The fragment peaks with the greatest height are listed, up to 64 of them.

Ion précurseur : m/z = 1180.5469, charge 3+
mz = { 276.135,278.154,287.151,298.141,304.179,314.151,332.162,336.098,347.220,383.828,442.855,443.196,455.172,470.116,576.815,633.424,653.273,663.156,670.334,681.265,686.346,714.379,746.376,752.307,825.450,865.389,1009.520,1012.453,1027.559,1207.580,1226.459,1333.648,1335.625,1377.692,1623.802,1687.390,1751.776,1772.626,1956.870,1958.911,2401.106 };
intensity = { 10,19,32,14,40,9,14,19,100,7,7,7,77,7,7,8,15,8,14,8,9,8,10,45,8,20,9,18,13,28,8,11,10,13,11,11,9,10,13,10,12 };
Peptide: FRC[+47.9847]PEALFQPSFLGMESC[+71.0371]GIHETTFNSIMK (40%)
Peak annotations: 276.14 int(FQ); 278.15 y(2); 287.15 b(2)-NH3; 298.14 int(PEA); 304.18 b(2); 314.15 int(PSF-H2O); 332.16 int(PSF); 455.17 b(3); 653.27 a(5); 681.27 b(5); 752.31 b(6); 865.39 b(7); 1012.45 b(8); 1207.58 y(10); 1377.69 y(12)

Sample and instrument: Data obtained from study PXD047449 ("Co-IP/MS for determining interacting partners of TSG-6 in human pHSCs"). The sample was sourced from Homo sapiens. Conditions of this sample: material: primary hepatic stellate cells; treatment: vehicle (PBS); time: 1 h; extract: anti-His tag co-immunoprecipitation. Cleavage enzyme: trypsin. Setup: Orbitrap Fusion, HCD.